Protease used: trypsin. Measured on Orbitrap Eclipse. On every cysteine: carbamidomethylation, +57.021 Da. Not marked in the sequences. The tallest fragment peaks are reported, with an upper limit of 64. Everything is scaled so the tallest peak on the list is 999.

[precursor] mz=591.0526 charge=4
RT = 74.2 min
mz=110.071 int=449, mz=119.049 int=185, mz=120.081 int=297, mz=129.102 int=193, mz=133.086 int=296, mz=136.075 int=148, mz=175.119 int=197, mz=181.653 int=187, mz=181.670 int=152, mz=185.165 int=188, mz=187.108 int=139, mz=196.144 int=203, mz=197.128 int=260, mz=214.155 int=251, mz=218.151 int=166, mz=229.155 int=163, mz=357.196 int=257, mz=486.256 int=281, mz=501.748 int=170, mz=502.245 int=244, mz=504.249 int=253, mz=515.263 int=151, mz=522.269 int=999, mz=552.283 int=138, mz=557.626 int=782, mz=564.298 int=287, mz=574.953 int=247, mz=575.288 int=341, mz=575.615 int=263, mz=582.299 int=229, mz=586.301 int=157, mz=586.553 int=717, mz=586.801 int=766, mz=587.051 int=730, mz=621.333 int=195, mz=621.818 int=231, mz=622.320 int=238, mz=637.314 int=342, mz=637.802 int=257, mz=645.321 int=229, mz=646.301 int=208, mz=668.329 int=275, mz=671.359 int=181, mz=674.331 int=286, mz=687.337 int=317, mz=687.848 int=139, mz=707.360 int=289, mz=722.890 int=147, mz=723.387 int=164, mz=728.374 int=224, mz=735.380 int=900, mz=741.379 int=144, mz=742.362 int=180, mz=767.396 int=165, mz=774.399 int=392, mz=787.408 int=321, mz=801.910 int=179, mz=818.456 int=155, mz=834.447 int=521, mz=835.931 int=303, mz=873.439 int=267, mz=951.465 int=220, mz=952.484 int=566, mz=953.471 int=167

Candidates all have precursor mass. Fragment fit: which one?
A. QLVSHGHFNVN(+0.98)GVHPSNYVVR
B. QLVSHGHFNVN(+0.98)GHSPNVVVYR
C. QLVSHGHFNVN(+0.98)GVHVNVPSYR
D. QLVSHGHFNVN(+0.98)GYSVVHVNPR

C

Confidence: 0.98
What each peak is:
y(1) 175.119
y(4) 522.269
y(5) 621.333
y(6) 735.380
y(7) 834.447
y(8)²⁺ 486.256
y(10)²⁺ 564.298
y(11)²⁺ 621.818
y(12)²⁺ 671.359
y(13)²⁺ 728.374
y(14)²⁺ 801.910
y(17)³⁺ 645.321
y(18)³⁺ 674.331
y(19)³⁺ 707.360
b(6) 622.320
b(12)²⁺ 646.301
y(4)-H2O 504.249
b(7)-H2O 741.379
b(7)-NH3 742.362
b(9)-H2O²⁺ 501.748
b(9)-NH3²⁺ 502.245
b(12)-H2O²⁺ 637.314
b(12)-NH3²⁺ 637.802
b(13)-NH3²⁺ 687.337
a(2) 214.155
prec-H2O⁴⁺ 586.553
prec-NH3⁴⁺ 586.801
int. VS 187.108
int. VP 197.128
immonium H 110.071
immonium F 120.081
immonium Y 136.075
prec-NH3⁴⁺ M+1 587.051